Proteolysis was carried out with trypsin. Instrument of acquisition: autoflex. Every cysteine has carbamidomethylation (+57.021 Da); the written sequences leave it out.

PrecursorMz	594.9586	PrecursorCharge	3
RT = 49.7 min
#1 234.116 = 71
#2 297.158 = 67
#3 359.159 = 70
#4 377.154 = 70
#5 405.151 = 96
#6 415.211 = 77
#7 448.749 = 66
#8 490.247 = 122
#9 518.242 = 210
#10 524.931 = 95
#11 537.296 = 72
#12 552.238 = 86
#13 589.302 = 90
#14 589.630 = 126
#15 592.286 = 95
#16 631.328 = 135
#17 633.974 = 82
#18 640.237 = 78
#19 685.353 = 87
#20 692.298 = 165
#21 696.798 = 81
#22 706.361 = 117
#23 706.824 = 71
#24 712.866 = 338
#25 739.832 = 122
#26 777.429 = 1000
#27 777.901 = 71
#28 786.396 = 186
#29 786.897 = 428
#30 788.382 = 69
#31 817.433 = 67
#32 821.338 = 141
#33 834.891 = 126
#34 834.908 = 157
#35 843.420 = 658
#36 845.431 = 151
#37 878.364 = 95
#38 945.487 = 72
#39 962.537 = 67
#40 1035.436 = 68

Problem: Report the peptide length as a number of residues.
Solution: Its length is 15 residues.

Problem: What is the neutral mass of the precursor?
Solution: Take the m/z, subtract 1.00728, multiply what remains by 3, and you get 1781.854 Da.

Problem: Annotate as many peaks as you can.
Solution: {"y6": 777.429, "y8": 962.537, "y12++": 712.866, "y13++": 786.396, "y14++": 843.420, "b6": 692.298, "b7": 821.338, "b8": 878.364, "y9-H2O++": 537.296, "y13-NH3++": 777.901, "y14-NH3++": 834.908, "b12-H2O++": 696.798, "precursor-NH3+++": 589.302, "int PCFI": 518.242, "int PCFII": 631.328}

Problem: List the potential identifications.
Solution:
#1 PNFGFEEGKPCFIIK: confident, 99%

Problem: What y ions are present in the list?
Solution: y6, y8, y12, y13 and y14.